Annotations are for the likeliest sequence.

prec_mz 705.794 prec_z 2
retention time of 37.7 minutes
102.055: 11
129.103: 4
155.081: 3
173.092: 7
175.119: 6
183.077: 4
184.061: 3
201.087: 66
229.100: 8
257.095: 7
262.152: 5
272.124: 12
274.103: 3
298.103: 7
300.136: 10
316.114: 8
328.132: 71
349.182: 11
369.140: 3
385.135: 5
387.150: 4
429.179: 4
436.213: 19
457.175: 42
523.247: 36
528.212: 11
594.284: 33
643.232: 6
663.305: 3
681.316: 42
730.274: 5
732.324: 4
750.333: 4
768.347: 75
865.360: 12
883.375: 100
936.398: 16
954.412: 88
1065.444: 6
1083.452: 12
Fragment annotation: y1 at 175.12, y2 at 262.15, y3 at 349.18, y4 at 436.21, y5 at 523.25, y6 at 594.28, y7 at 681.32, y8 at 768.35, y9 at 883.38, y10 at 954.41, y11 at 1083.45, b2 at 257.10, b3 at 328.13, b4 at 457.18, b5 at 528.21, b7 at 730.27, y7-H2O at 663.31, y8-H2O at 750.33, y9-H2O at 865.36, y10-H2O at 936.40, y11-H2O at 1065.44, a2 at 229.10, a3 at 300.14, a4 at 429.18, AE-CO internal at 173.09, AE-H2O internal at 183.08, AE internal at 201.09, AEA internal at 272.12, ADS internal at 274.10, EAD-H2O internal at 298.10, EAD internal at 316.11, AEAD internal at 387.15, imm. E at 102.06
Top candidate: C(pyrocam)LAEADSSASSSSR
ID confidence: 75%
Precursor neutral mass: 1409.573 Da

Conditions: Organism: Sordaria macrospora. Sample conditions: strain: R19027 (wild type); genotype: wild type; genome: PRJNA391581; material: mycelium; time: 7 days; medium: BMM liquid medium; method: trypsin digestion, pH 8. Digestion enzyme: trypsin.